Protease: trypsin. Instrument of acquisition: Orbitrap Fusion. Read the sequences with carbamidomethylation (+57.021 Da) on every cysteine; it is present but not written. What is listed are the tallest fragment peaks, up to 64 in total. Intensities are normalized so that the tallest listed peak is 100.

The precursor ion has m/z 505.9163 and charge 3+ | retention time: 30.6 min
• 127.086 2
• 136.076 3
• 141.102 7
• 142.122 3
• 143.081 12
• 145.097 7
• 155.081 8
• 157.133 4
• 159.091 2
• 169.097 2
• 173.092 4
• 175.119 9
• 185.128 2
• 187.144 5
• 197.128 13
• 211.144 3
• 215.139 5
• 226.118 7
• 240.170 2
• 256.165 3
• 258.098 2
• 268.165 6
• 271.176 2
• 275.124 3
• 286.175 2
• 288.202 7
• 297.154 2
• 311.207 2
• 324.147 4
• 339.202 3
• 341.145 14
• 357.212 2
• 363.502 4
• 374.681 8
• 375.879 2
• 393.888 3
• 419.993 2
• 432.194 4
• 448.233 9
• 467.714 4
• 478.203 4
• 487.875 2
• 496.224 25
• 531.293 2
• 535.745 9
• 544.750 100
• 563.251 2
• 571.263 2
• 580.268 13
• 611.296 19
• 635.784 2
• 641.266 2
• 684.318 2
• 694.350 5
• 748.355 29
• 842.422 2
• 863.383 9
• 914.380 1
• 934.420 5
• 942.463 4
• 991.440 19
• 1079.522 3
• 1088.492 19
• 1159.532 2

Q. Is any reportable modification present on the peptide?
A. Nope.

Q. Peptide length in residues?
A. It contains 14 residues.

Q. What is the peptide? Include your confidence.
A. AALTAPGADHYCLR
Conf.: 0.99
Lower-ranked matches: none

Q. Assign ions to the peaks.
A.
- internal PG-28, 127.086
- imm Y, 136.076
- internal AP-28, 141.102
- b2, 143.081
- internal TA-28, 145.097
- internal PG, 155.081
- internal AL-28, 157.133
- internal AP, 169.097
- internal TA, 173.092
- y1, 175.119
- internal AL, 185.128
- internal LT-28, 187.144
- internal LT-18, 197.128
- internal LT, 215.139
- internal APG, 226.118
- b3, 256.165
- internal ALT-18, 268.165
- y2-17, 271.176
- internal ALT, 286.175
- y2, 288.202
- internal APGA, 297.154
- b4-18, 339.202
- internal PGAD, 341.145
- b4, 357.212
- y5^2, 374.681
- y6^2, 432.194
- y3, 448.233
- y7^2, 467.714
- internal PGADH, 478.203
- y8^2, 496.224
- y9-18^2, 535.745
- y9^2, 544.750
- y10-18^2, 571.263
- y10^2, 580.268
- y4, 611.296
- internal PGADHY, 641.266
- y5, 748.355
- y6, 863.383
- y7, 934.420
- y8, 991.440
- y9, 1088.492
- y10, 1159.532

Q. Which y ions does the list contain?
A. y1, y2, y3, y4, y5, y6, y7, y8, y9 and y10.

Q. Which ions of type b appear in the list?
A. b2, b3 and b4.